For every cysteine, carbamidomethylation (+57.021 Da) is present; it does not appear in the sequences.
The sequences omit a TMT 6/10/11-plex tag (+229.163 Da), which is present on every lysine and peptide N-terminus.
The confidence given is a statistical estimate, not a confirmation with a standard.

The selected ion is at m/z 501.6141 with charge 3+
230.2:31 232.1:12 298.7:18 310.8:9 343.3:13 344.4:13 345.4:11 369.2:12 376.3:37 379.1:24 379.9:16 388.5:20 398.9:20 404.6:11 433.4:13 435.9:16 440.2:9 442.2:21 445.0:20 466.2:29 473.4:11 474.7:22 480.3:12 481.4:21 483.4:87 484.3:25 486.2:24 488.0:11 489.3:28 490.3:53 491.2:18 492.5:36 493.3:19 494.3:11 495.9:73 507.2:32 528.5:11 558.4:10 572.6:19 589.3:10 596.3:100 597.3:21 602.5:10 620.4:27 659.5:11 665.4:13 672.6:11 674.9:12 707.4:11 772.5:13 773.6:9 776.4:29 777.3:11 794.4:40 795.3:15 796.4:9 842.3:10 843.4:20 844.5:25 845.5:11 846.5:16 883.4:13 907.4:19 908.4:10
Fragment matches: 596.3 (y5), 483.4 (y4), 495.9 (precursor-H2O³⁺), 794.4 (b5), 507.2 (b2), 776.4 (b5-H2O), 466.2 (y4-NH3), 620.4 (b3), 484.3 (y4 M+1), 442.2 (y8²⁺), 597.3 (y5 M+1), 398.9 (y7²⁺), 907.4 (b6), 298.7 (y5²⁺), 795.3 (b5 M+1), 883.4 (y8), 232.1 (y2), 369.2 (y3), 777.3 (b5-H2O M+1), 707.4 (b4), 908.4 (b6 M+1)
Hits:
- NYLSSILNHGR (99%)
Error: +0.0 ppm; Explained intensity: 46%; Protein: Tetratricopeptide repeat protein 7A (TTC7A, Q9ULT0)

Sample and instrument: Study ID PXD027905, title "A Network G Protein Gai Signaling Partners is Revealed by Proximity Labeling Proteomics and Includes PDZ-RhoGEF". Sample source (organism): Homo sapiens. Proteolysis: trypsin. Instrument: Orbitrap Fusion; fragmentation: CID. Fragment masses are of low resolution, good to about 0.5 m/z.